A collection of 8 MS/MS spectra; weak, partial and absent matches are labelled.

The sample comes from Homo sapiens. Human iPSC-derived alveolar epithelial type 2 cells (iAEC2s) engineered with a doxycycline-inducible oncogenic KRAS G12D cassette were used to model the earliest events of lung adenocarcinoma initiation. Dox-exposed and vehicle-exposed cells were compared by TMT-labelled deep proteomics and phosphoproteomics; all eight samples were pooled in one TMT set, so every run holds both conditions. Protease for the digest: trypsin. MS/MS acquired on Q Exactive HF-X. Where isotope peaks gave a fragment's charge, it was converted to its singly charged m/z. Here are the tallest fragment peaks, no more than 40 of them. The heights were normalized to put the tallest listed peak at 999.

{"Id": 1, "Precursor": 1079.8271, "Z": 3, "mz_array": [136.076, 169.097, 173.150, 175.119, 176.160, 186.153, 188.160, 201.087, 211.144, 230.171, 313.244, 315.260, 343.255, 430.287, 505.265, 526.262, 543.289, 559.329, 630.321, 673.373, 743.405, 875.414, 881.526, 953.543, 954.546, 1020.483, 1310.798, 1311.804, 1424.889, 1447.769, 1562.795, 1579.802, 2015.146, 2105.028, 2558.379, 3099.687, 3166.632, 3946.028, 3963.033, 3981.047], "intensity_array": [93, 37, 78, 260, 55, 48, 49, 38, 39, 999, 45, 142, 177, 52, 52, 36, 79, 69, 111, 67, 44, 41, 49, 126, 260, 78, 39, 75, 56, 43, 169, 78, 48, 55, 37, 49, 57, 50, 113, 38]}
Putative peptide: [TMT6plex]-M[Oxidation]GAPESGLAEYLFDK[TMT6plex]HTLGDS[Phospho]DNES (prob. 25%) or [TMT6plex]-M[Oxidation]GAPESGLAEYLFDK[TMT6plex]HT[Phospho]LGDSDNES (prob. 15%) or [TMT6plex]-M[Oxidation]GAPESGLAEY[Phospho]LFDK[TMT6plex]HTLGDSDNES (prob. 10%) or [TMT6plex]-LSC[Carbamidomethyl]T[Phospho]NC[Carbamidomethyl]TTSAGRNVGNGLNTLSDSSWR (prob. 5%) or something unlisted (prob. 45%)
Annotated peaks for the leading candidate: 505.27 -> b3, 875.41 -> b7, 136.08 -> imm Y, 230.17 -> cleaved tag

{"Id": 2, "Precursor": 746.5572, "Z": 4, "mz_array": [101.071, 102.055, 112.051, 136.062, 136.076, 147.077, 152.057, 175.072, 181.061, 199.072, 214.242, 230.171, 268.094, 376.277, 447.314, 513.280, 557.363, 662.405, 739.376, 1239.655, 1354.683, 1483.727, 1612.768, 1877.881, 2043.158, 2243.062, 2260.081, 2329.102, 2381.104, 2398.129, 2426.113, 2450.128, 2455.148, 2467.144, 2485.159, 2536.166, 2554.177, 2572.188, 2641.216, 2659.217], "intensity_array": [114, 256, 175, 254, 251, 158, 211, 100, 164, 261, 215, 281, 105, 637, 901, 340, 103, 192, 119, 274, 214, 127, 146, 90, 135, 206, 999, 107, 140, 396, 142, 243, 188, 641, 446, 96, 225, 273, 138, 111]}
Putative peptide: [Acetyl]-S[Phospho]SSSSS[Phospho]PRETYEEDREYESQAK[TMT6plex] (prob. 15%) or [Acetyl]-SS[Phospho]SSSS[Phospho]PRETYEEDREYESQAK[TMT6plex] (prob. 10%) or [Acetyl]-SSSSS[Phospho]S[Phospho]PRETYEEDREYESQAK[TMT6plex] (prob. 5%) or [Acetyl]-SSS[Phospho]SSS[Phospho]PRETYEEDREYESQAK[TMT6plex] (prob. 5%) or something unlisted (prob. 65%)
Annotated peaks for the leading candidate: 376.28 -> y1, 447.31 -> y2, 662.41 -> y4, 1239.66 -> y8, 1354.68 -> y9, 1483.73 -> y10, 1612.77 -> y11, 557.36 -> y3-H2O, 199.07 -> b2-H3PO4, 101.07 -> imm Q, 102.06 -> imm E, 136.08 -> imm Y, 230.17 -> cleaved tag

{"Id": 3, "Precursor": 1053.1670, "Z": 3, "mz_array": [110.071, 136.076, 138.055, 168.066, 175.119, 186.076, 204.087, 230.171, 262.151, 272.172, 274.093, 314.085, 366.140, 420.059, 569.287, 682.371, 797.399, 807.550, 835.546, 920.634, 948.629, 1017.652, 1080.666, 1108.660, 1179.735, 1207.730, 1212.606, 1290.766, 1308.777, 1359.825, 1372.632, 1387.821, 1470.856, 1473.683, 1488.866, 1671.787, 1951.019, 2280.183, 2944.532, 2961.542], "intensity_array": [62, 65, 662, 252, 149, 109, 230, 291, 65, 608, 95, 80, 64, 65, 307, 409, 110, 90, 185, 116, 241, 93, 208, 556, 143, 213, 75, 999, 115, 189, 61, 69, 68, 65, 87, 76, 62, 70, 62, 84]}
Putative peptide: [TMT6plex]-TK[TMT6plex]FIC[Carbamidomethyl]VT[Phospho]PTTC[Carbamidomethyl]SNTIDLPMS[Phospho]PR (prob. 80%) or [TMT6plex]-TK[TMT6plex]FIC[Carbamidomethyl]VTPT[Phospho]TC[Carbamidomethyl]SNTIDLPMS[Phospho]PR (prob. 20%)
Protein: Signal transducer and activator of transcription 3 (STAT3, P40763); Residues: 708-729
Annotated peaks for the leading candidate: 175.12 -> y1, 272.17 -> y2, 835.55 -> b3, 948.63 -> b4, 1108.66 -> b5, 1207.73 -> b6, 569.29 -> y5-H3PO4, 682.37 -> y6-H3PO4, 797.40 -> y7-H3PO4, 1212.61 -> y11-H3PO4, 1372.63 -> y12-H3PO4, 1473.68 -> y13-H3PO4, 1671.79 -> y15-H3PO4, 1290.77 -> b7-H3PO4, 1387.82 -> b8-H3PO4, 1488.87 -> b9-H3PO4, 1951.02 -> b13-H3PO4, 2280.18 -> b16-H3PO4, 807.55 -> a3, 920.63 -> a4, 1080.67 -> a5, 1179.74 -> a6, 230.17 -> cleaved tag

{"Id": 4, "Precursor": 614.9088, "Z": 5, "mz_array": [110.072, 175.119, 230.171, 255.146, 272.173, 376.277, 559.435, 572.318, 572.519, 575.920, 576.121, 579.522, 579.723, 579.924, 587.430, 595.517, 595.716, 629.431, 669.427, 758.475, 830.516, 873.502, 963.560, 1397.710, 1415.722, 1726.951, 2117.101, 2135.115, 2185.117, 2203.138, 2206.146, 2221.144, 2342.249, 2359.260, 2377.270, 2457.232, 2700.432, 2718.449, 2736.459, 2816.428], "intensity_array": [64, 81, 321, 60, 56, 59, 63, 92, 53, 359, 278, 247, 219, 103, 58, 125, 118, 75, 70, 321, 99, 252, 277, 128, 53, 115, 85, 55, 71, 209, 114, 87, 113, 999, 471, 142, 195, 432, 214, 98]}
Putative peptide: [TMT6plex]-K[TMT6plex]SS[Phospho]SISEEK[TMT6plex]GDS[Phospho]DDEK[TMT6plex]PR (prob. 15%) or [TMT6plex]-K[TMT6plex]S[Phospho]SSISEEK[TMT6plex]GDS[Phospho]DDEK[TMT6plex]PR (prob. 15%) or [TMT6plex]-K[TMT6plex]SSS[Phospho]ISEEK[TMT6plex]GDS[Phospho]DDEK[TMT6plex]PR (prob. 15%) or [TMT6plex]-K[TMT6plex]SS[Phospho]SIS[Phospho]EEK[TMT6plex]GDSDDEK[TMT6plex]PR (prob. 10%) or something unlisted (prob. 45%)
Annotated peaks for the leading candidate: 175.12 -> y1, 272.17 -> y2, 629.43 -> y3, 758.48 -> y4, 873.50 -> y5, 587.43 -> b1, 255.15 -> y2-NH3, 830.52 -> b4-H3PO4, 559.44 -> a1, 230.17 -> cleaved tag

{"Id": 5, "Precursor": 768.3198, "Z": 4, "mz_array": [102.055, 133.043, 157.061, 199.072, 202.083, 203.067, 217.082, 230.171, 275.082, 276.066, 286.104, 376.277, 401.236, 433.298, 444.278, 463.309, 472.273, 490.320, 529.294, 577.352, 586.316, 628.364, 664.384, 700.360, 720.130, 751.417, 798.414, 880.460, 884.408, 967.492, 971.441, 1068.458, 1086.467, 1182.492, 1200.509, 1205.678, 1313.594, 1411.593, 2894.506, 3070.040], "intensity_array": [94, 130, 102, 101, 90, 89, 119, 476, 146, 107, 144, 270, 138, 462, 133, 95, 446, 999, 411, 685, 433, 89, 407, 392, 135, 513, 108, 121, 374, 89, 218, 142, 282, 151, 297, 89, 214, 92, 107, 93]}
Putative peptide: [TMT6plex]-GGGAGGNS[Phospho]DSDNLDSTDC[Carbamidomethyl]NSESSSGGK[TMT6plex] (prob. 85%) or [TMT6plex]-GGGAGGNSDS[Phospho]DNLDSTDC[Carbamidomethyl]NSESSSGGK[TMT6plex] (prob. 10%)
Modifications: a TMT 6/10/11-plex tag on the N-terminus, phosphorylation on S8, carbamidomethylation on C18 and a TMT 6/10/11-plex tag on K27; Molecular formula: C108[13C]8H187N34[15N]2O57PS; Calculated mass: 3069.2508 Da; Protein: Ankyrin repeat and KH domain-containing protein 1 (ANKHD1, Q8IWZ3); Residues: 1584-1610
Annotated peaks for the leading candidate: 376.28 -> y1, 433.30 -> y2, 490.32 -> y3, 577.35 -> y4, 664.38 -> y5, 751.42 -> y6, 880.46 -> y7, 967.49 -> y8, 401.24 -> b3, 472.27 -> b4, 529.29 -> b5, 586.32 -> b6, 700.36 -> b7, 884.41 -> b9-H3PO4, 971.44 -> b10-H3PO4, 1086.47 -> b11-H3PO4, 1200.51 -> b12-H3PO4, 1313.59 -> b13-H3PO4, 444.28 -> a4, 199.07 -> internal-TD-H2O, 202.08 -> internal-NS, 203.07 -> internal-DS, 217.08 -> internal-TD, 275.08 -> internal-C[Carbamidomethyl]N, 276.07 -> internal-DC[Carbamidomethyl], 102.06 -> imm E, 133.04 -> imm C(cam), 230.17 -> cleaved tag

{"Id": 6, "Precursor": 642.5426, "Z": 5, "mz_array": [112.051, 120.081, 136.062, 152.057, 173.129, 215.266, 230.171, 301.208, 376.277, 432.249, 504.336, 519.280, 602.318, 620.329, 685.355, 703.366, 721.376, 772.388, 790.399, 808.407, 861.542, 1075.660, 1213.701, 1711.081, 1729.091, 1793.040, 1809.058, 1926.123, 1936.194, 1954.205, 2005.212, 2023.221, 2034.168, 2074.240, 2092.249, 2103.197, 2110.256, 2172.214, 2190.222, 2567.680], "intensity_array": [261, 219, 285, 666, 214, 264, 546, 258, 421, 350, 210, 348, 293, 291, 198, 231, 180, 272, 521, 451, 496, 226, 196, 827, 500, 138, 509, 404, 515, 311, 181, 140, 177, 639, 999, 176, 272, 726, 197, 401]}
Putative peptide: [TMT6plex]-AMSTTSISS[Phospho]PQPGK[TMT6plex]LRS[Phospho]PFLQK[TMT6plex] (prob. 80%) or [TMT6plex]-AMSTTSIS[Phospho]SPQPGK[TMT6plex]LRS[Phospho]PFLQK[TMT6plex] (prob. 10%)
Protein: Drebrin-like protein (DBNL, Q9UJU6); Residues: 267-288
Annotated peaks for the leading candidate: 376.28 -> y1, 504.34 -> y2, 861.54 -> y5, 1809.06 -> y11, 2034.17 -> y13, 301.21 -> b1, 432.25 -> b2, 519.28 -> b3, 620.33 -> b4, 721.38 -> b5, 808.41 -> b6, 1711.08 -> y11-H3PO4, 1936.19 -> y13-H3PO4, 2103.20 -> y14-H3PO4, 2190.22 -> y15-H3PO4, 602.32 -> b4-H2O, 703.37 -> b5-H2O, 790.40 -> b6-H2O, 120.08 -> imm F, 230.17 -> cleaved tag

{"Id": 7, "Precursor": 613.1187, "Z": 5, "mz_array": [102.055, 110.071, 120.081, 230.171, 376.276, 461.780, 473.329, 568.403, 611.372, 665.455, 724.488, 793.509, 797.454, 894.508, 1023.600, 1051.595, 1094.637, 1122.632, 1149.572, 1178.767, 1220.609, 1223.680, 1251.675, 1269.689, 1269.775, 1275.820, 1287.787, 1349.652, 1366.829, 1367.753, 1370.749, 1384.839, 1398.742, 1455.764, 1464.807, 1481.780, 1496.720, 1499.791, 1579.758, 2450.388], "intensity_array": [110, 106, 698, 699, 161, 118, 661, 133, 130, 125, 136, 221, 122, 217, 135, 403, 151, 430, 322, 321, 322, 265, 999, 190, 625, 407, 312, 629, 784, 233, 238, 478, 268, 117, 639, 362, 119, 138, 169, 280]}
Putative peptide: [TMT6plex]-K[TMT6plex]HS[Phospho]EEAEFTPPLK[TMT6plex]C[Carbamidomethyl]S[Phospho]PK[TMT6plex] (prob. 99%)
Modifications: a TMT 6/10/11-plex tag on the N-terminus, a TMT 6/10/11-plex tag on K1, phosphorylation on S3, a TMT 6/10/11-plex tag on K13, carbamidomethylation on C14, phosphorylation on S15 and a TMT 6/10/11-plex tag on K17; Molecular formula: C119[13C]16H219N27[15N]4O42P2S; Calculated mass: 3060.5568 Da; Protein: DNA-directed RNA polymerase I subunit RPA43 (POLR1F, Q3B726); Residues: 314-330
Annotated peaks: 376.28 -> y1, 473.33 -> y2, 1367.75 -> y7, 1464.81 -> y8, 724.49 -> b2, 1149.57 -> b5, 1220.61 -> b6, 1349.65 -> b7, 1496.72 -> b8, 1269.78 -> y7-H3PO4, 1366.83 -> y8-H3PO4, 793.51 -> b3-H3PO4, 461.78 -> b4-H3PO4++, 1051.60 -> b5-H3PO4, 1122.63 -> b6-H3PO4, 1251.68 -> b7-H3PO4, 1398.74 -> b8-H3PO4, 1499.79 -> b9-H3PO4, 1579.76 -> b9-H2O, 568.40 -> internal-PLK[TMT6plex], 665.46 -> internal-PPLK[TMT6plex], 102.06 -> imm E, 110.07 -> imm H, 120.08 -> imm F, 230.17 -> cleaved tag

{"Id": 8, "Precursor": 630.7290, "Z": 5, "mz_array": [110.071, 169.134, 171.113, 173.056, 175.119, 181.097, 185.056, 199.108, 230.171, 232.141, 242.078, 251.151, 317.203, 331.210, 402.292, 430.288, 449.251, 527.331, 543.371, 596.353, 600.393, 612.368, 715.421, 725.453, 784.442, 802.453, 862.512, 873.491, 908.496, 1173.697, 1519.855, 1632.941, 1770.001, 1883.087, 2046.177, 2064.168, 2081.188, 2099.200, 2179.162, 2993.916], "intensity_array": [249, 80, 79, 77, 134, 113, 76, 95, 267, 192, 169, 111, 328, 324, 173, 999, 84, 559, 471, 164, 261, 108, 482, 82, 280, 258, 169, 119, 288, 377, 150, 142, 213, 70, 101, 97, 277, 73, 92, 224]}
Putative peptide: [TMT6plex]-SLLGDSAPTLHLNK[TMT6plex]GT[Phospho]PSQS[Phospho]PVVGR (prob. 75%) or [TMT6plex]-SLLGDSAPT[Phospho]LHLNK[TMT6plex]GTPSQS[Phospho]PVVGR (prob. 20%)
Protein: Arf-GAP domain and FG repeat-containing protein 1 (AGFG1, P52594); Residues: 162-186
Annotated peaks for the leading candidate: 175.12 -> y1, 232.14 -> y2, 331.21 -> y3, 527.33 -> y5, 317.20 -> b1, 430.29 -> b2, 543.37 -> b3, 600.39 -> b4, 715.42 -> b5, 802.45 -> b6, 873.49 -> b7, 596.35 -> y6-H3PO4, 908.50 -> y9-H3PO4, 2179.16 -> y18-H3PO4, 784.44 -> b6-H2O, 2046.18 -> b16-H3PO4, 402.29 -> a2, 171.11 -> internal-LG, 173.06 -> internal-GD, 181.10 -> internal-PT-H2O, 199.11 -> internal-PT, 251.15 -> internal-LH, 449.25 -> internal-PTLH, 110.07 -> imm H, 230.17 -> cleaved tag